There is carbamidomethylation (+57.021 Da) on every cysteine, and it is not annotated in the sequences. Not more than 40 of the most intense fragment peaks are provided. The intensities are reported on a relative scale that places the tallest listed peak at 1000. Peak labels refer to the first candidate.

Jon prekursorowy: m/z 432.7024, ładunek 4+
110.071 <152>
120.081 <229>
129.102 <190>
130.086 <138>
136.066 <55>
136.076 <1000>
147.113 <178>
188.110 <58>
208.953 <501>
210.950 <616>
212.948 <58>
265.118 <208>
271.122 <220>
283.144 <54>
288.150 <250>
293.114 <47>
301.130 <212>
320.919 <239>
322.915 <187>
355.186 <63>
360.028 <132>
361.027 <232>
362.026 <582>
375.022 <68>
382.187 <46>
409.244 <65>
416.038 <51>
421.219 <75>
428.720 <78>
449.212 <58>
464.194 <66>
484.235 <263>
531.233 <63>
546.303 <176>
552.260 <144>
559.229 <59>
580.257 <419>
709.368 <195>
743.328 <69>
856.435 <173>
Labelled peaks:
- 147.113: y1
- 409.244: y3
- 546.303: y4
- 709.368: y5
- 355.186: y5++
- 856.435: y6
- 428.720: y6++
- 288.150: b2
- 580.257: b4
- 129.102: y1-H2O
- 130.086: y1-NH3
- 484.235: y7-H2O++
- 271.122: b2-NH3
- 136.066: b2-NH3++
- 552.260: a4
- 265.118: int(YE-CO)
- 293.114: int(YE)
- 301.130: int(YH)
- 449.212: int(RYE)
- 464.194: int(YHY)
- 110.071: Imm-H
- 120.081: Imm-F
- 136.076: Imm-Y
ID: MRYEYEFYHYVK (confident, 99%)
Chemical formula: C83H110N18O21S | Monoisotopic mass: 1726.7814 Da | Backbone bonds with an ion: 7 of 11 | Measured neutral mass: 1726.780 Da

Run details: The sample derives from Homo sapiens. The peptides come from proteins digested with trypsin. Spectra were acquired by HCD fragmentation.